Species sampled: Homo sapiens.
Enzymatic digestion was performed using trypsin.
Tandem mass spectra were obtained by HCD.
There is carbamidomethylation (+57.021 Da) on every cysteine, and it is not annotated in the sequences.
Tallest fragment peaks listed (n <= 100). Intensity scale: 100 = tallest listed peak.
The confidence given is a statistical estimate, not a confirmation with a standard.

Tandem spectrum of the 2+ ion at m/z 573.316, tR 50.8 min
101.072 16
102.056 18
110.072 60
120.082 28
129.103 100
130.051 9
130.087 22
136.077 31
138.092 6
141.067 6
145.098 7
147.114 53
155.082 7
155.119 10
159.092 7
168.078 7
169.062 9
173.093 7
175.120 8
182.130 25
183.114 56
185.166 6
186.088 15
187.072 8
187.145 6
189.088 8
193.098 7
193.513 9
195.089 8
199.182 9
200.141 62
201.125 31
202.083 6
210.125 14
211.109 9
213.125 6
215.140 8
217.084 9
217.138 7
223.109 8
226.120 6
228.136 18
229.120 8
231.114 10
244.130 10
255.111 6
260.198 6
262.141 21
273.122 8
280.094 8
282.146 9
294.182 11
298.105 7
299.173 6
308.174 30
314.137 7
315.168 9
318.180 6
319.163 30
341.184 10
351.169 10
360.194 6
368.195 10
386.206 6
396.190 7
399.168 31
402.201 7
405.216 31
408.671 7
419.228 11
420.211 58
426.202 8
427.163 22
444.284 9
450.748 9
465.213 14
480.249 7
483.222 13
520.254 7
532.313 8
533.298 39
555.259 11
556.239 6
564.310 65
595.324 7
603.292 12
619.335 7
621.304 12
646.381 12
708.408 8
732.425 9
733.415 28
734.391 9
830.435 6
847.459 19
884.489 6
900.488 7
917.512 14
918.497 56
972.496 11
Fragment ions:
- a1, 101.072
- y1-18, 129.103
- y1-17, 130.087
- y1, 147.114
- a2, 200.141
- b2-18, 210.125
- b2-17, 211.109
- b2, 228.136
- y2-18, 244.130
- internal ANS-18, 255.111
- y2, 262.141
- internal ANS, 273.122
- b3-17, 282.146
- b3, 299.173
- internal NSI, 315.168
- y3, 319.163
- internal ANSI, 386.206
- b4-17, 396.190
- y4-18, 402.201
- y4, 420.211
- y9-18^2, 450.748
- b5-17, 483.222
- y5, 533.298
- parent-18^2, 564.310
- b6-18, 595.324
- y6, 646.381
- b7-18, 708.408
- y7, 733.415
- y8-17, 830.435
- y8, 847.459
- b9, 884.489
- y9-18, 900.488
- y9, 918.497
Peptide matches:
- QVANSIITGN[Deamidated]K (very strong, 99%)
Mods: deamidation on N10 | Share of listed intensity explained: 47% | Cleavages seen: 9 of 10